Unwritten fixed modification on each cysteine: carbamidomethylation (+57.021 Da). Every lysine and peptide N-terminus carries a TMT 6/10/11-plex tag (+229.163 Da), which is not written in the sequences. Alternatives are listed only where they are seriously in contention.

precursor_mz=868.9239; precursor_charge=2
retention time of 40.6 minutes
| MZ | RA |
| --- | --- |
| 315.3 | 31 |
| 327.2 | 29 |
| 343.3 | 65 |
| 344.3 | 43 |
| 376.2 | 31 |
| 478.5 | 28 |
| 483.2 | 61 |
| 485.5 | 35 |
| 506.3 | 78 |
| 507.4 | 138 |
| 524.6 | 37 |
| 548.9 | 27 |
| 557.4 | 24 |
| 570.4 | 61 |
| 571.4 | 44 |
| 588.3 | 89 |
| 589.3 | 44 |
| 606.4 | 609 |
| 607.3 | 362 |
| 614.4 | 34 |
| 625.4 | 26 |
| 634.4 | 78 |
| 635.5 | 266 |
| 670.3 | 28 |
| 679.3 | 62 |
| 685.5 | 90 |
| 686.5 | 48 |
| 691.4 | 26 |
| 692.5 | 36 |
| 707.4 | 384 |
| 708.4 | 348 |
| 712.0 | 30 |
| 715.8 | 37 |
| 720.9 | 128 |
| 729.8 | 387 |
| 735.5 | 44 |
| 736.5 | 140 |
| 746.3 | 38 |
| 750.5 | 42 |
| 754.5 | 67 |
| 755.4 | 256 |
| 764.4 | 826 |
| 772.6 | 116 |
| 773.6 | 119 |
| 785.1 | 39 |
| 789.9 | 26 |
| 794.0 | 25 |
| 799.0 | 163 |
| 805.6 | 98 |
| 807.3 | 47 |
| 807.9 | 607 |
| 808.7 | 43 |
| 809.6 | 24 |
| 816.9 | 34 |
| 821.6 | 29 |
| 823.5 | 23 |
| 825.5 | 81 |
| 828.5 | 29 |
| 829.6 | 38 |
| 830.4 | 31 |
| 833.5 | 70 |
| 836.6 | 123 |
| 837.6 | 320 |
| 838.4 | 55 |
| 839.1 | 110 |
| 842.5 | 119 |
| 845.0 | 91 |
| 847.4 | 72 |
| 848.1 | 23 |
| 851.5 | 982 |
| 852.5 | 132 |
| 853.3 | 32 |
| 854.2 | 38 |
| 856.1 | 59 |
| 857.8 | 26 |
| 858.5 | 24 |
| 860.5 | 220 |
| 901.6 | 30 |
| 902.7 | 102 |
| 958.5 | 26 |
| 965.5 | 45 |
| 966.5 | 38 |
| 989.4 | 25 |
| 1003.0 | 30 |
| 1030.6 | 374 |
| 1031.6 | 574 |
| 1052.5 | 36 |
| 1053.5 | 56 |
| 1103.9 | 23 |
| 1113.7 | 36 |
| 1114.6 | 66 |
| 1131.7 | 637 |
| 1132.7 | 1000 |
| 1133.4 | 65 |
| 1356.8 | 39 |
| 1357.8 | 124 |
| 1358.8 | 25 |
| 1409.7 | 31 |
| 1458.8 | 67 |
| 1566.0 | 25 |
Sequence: VGVEASEETPQTSSS
Confidence in the match: secure, 99%
Modified residues: only the fixed ones
Formula: C68[13C]4H118N17[15N]O31
Precursor error: +1.0 ppm
Bonds covered: 8 of 14
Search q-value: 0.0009
Source protein: GRB10-interacting GYF protein 2 (GIGYF2, Q6Y7W6)
Position in protein: 362-376
Organism: Homo sapiens
Specificity: one end was not made by the enzyme
Residues whose order the peaks leave open: V1-V3, P10-Q11, T12-S15
Ions assigned:
y6	606.4
y7	707.4
y8	836.6
y9	965.5
y10	1052.5
b3	485.5
b4	614.4
b5	685.5
b6	772.6
b7	901.6
b8	1030.6
b9	1131.7
b11	1356.8
y6-H2O	588.3
b6-H2O	754.5
b9-H2O	1113.7
b5 isotope	686.5

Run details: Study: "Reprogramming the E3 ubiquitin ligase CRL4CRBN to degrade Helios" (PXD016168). Sample: Homo sapiens. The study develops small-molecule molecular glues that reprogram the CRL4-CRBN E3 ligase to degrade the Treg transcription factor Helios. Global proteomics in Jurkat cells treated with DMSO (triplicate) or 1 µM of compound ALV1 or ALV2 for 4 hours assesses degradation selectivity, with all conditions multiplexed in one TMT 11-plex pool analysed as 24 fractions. Conditions of this sample: run type: fraction series; strain: Jurkat; material: cells; health: T-cell acute lymphoblastic leukemia cell line; time: 4 hours; tmt channels: vehicle (DMSO) x3, ALV1 1 µM, ALV2 1 µM; fraction: 21. Digestion protease: trypsin. MS2 spectra: CID, acquired on Orbitrap Fusion Lumos. Expect fragment mass errors of up to 0.5 m/z.